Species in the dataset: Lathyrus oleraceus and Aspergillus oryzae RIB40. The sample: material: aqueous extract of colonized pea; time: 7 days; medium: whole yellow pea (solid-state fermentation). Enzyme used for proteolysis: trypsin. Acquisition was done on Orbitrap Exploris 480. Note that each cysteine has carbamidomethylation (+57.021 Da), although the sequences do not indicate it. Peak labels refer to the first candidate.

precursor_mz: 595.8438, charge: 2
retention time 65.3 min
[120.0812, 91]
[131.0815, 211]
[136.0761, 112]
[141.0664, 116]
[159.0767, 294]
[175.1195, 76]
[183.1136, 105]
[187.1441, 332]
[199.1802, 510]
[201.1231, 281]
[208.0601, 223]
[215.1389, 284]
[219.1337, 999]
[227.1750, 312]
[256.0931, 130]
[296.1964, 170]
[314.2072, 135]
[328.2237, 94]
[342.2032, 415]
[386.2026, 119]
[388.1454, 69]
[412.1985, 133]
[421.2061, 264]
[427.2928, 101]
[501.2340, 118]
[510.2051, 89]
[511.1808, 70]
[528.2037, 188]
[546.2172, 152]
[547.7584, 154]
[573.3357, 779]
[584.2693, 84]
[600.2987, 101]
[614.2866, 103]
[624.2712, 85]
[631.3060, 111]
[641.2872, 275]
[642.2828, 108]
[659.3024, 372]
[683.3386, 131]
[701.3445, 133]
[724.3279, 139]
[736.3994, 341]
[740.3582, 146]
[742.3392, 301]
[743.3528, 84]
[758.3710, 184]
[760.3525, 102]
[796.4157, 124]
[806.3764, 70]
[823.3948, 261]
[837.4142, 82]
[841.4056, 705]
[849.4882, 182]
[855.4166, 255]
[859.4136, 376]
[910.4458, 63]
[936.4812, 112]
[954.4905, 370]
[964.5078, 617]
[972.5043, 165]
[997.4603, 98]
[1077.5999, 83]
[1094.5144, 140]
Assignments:
Y immonium: 136.0761
y1: 175.1195
a2: 199.1802
b2: 227.1750
a3: 314.2072
b3: 342.2032
y5: 573.3357
y6: 736.3994
y7: 849.4882
y8: 964.5078
y9: 1077.5999
Best hit: LLDLYPTSLR
Certainty: 99%
PTMs: none
Mass error: +2.0 ppm
Matched intensity: 26%
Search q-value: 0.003
Protein: DNA, SC012 (AO090012000247, Q2UDA9)
Location: 18-27
Neutral mass: 1189.673 Da
Stretches of unproven order: P6-L9